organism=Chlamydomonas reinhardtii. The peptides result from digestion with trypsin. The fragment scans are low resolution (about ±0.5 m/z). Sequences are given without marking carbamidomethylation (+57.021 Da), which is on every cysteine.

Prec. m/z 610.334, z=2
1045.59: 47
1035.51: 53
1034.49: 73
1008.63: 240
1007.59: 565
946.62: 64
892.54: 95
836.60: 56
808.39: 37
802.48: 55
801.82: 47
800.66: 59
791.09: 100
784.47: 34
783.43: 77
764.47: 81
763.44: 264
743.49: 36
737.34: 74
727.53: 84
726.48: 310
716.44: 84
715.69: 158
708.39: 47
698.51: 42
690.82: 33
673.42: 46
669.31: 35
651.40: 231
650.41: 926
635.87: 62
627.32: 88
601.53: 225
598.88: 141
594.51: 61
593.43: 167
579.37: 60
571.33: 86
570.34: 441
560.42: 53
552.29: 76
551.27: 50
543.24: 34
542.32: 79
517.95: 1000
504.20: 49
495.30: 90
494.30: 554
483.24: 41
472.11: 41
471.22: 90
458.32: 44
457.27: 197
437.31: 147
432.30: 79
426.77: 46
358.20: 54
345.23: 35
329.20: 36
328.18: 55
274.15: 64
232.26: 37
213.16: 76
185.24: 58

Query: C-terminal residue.
The residue is arginine (R).

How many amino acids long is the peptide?
11 residues in total.

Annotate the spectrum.
274.15 → y2
437.31 → y3
494.30 → y4
593.43 → y5
650.41 → y6
763.44 → y7
892.54 → y8
1007.59 → y9
213.16 → b2
328.18 → b3
457.27 → b4
570.34 → b5
627.32 → b6
726.48 → b7
783.43 → b8
946.62 → b9
1045.59 → b10
552.29 → b5-H2O
708.39 → b7-H2O
185.24 → a2
542.32 → a5
601.53 → precursor-H2O++
458.32 → b4 isotope
495.30 → y4 isotope
571.33 → b5 isotope
594.51 → y5 isotope
651.40 → y6 isotope
727.53 → b7 isotope
764.47 → y7 isotope
784.47 → b8 isotope
1008.63 → y9 isotope

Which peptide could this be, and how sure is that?
LVDEIGVGYVR [99%]